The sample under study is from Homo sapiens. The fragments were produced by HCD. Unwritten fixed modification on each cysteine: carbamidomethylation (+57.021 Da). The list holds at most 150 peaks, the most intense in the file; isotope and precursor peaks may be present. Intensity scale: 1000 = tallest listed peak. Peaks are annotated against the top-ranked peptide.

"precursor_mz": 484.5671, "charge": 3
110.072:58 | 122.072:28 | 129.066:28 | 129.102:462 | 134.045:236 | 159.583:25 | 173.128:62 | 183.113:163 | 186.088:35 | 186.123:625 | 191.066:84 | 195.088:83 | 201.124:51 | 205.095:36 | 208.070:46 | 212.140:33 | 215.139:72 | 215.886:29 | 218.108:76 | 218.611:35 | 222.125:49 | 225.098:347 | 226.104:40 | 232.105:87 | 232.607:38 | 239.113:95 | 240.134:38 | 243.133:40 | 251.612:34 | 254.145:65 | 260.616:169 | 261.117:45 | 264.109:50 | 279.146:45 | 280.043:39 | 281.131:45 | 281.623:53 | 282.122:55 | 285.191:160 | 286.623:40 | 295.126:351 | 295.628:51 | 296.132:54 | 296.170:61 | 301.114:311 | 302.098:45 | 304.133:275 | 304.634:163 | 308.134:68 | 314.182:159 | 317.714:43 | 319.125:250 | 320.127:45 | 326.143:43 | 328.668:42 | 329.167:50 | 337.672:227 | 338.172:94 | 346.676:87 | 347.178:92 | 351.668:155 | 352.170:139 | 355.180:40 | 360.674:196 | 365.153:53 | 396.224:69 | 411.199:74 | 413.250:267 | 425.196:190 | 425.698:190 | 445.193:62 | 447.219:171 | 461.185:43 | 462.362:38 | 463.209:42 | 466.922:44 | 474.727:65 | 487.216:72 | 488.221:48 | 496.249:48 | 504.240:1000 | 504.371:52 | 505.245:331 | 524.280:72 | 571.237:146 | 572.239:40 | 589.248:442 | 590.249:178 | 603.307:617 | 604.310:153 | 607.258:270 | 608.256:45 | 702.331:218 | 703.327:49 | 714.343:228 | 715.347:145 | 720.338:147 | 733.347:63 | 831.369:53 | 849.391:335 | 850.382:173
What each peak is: 110.072 immonium H, 134.045 y1, 173.128 internal SL-CO, 183.113 internal SL-H2O, 186.088 internal QG, 186.123 internal GK, 191.066 y2, 195.088 internal HG, 201.124 internal SL, 215.139 internal LE-CO, 225.098 b2, 226.104 b2 iso1, 232.105 b4++, 232.607 b4++ iso1, 239.113 internal HT, 243.133 internal LE, 251.612 b5-H2O++, 260.616 b5++, 261.117 b5++ iso1, 264.109 internal HGS-H2O, 282.122 internal HGS, 285.191 internal VGK, 295.126 b6-H2O++, 295.628 b6-H2O++ iso1, 301.114 y3-H2O, 302.098 y3-NH3, 304.133 b6++, 304.634 b6++ iso1, 308.134 b3-H2O, 314.182 internal GKQ, 319.125 y3, 320.127 y3 iso1, 326.143 b3, 351.668 b7-H2O++, 352.170 b7-H2O++ iso1, 360.674 b7++, 413.250 internal VGKQ, 425.196 b8++, 425.698 b8++ iso1, 445.193 b4-H2O, 447.219 y4, 463.209 b4, 474.727 b9++, 487.216 y5-NH3, 488.221 y5-NH3 iso1, 504.240 y5, 505.245 y5 iso1, 589.248 b6-H2O, 590.249 b6-H2O iso1, 603.307 y6, 604.310 y6 iso1, 607.258 b6, 608.256 b6 iso1, 702.331 b7-H2O, 714.343 y7-H2O, 715.347 y7-H2O iso1, 720.338 b7, 831.369 b8-H2O, 849.391 b8
Plausible peptides:
  SHTHGSLEVGKQGD, probability 99%
Modified residues: none
Formula: C59H94N20O23
Calculated mass: 1450.6801 Da
Error: -0.4 ppm
Matched intensity: 78%
Source protein: Probable imidazolonepropionase (AMDHD1, Q96NU7)
Location: 377-390
Taxon: Homo sapiens
Measured neutral mass: 1450.679 Da